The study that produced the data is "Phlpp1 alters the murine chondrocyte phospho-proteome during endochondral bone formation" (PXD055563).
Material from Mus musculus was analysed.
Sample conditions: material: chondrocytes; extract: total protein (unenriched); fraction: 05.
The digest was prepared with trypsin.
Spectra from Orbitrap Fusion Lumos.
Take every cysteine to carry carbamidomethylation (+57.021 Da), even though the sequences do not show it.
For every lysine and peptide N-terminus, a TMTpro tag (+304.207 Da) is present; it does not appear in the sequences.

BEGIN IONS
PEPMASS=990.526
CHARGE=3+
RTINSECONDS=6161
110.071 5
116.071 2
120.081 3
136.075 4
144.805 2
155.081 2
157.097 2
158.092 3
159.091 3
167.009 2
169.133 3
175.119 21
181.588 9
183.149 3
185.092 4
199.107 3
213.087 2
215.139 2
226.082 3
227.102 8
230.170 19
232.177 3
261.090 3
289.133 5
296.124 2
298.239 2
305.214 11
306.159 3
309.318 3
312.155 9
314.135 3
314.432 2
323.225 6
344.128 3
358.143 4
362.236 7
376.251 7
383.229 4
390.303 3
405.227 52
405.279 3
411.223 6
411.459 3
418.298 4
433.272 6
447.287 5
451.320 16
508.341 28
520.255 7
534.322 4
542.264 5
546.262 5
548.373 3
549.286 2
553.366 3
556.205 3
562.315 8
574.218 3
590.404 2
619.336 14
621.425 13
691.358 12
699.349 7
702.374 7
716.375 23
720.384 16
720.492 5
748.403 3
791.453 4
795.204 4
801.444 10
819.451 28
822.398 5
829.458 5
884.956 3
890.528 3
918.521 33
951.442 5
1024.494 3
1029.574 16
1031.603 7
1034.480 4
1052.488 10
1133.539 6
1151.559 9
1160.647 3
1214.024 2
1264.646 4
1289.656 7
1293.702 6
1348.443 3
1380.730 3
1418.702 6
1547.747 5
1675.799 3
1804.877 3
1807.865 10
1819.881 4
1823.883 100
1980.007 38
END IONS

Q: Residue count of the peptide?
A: The peptide is 23 residues long.

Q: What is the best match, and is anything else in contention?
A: {"AAGDTVVIENSDISPEMSEVIGK": "99%"}

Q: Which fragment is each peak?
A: SPE-H2O internal (296.124), tag ion (305.214), SPE internal (314.135), PEM internal (358.143), b1 (376.251), b2 (447.287), y1 (451.320), y2 (508.341), PEMSE internal (574.218), b4 (619.336), y3 (621.425), b5-H2O (702.374), b5 (720.384), y4 (720.492), a6 (791.453), b6-H2O (801.444), b6 (819.451), a7 (890.528), b7 (918.521), b8 (1031.603), b9 (1160.647), y9 (1293.702), y10 (1380.730)
Probably mixed in: GAEEMETVIPVDVMR, 2+, precursor 990.51. Ions: y1 (175.119), y2 (306.159), y3 (405.227), b2 (433.272), y4 (520.255), b3 (562.315), b4 (691.358), y6 (716.375), b5 (822.398), y7 (829.458), b6 (951.442), y9 (1029.574), b7 (1052.488), b8 (1151.559), b9 (1264.646), y11 (1289.656), y12 (1418.702), y13 (1547.747)